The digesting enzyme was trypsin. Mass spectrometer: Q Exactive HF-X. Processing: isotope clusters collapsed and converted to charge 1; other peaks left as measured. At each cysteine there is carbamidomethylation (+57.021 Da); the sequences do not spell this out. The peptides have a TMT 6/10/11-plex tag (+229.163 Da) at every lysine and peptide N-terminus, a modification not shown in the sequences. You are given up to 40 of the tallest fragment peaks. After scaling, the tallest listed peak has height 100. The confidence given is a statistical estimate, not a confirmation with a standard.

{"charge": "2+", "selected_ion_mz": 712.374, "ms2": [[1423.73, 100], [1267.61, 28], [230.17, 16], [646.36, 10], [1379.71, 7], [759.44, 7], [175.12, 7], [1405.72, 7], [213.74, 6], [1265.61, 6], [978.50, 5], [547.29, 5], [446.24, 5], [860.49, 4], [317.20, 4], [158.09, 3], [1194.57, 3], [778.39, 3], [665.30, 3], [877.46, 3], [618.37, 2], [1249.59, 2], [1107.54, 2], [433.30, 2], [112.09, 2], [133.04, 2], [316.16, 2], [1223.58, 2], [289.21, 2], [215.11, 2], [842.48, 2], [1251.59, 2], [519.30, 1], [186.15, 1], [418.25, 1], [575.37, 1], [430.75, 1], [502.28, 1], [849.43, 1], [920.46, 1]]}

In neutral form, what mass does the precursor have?
The m/z less the proton mass (1.00728), all multiplied by 2, is 1422.733 Da.

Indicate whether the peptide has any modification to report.
The answer is no.

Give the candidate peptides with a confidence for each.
{"SETVLTCATGR": 0.99}

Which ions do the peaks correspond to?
[(1423.73, "precursor+"), (230.17, "tag ion"), (646.36, "b(4)+"), (759.44, "b(5)+"), (175.12, "y(1)+"), (978.50, "y(9)+"), (547.29, "b(3)+"), (446.24, "b(2)+"), (860.49, "b(6)+"), (317.20, "b(1)+"), (158.09, "y(1)-NH3+"), (778.39, "y(7)+"), (665.30, "y(6)+"), (877.46, "y(8)+"), (618.37, "a(4)+"), (1107.54, "y(10)+"), (112.09, "immonium R-NH3"), (133.04, "immonium C(cam)"), (316.16, "y(3)-NH3+"), (289.21, "a(1)+"), (215.11, "y(2)-NH3+"), (842.48, "b(6)-H2O+"), (519.30, "a(3)+"), (418.25, "a(2)+")]

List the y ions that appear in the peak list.
y1, y6, y7, y8, y9 and y10.

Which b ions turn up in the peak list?
b1, b2, b3, b4, b5 and b6.

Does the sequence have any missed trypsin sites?
Zero.

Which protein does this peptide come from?
Integrin alpha-3 (ITGA3, P26006), residues 898 to 908.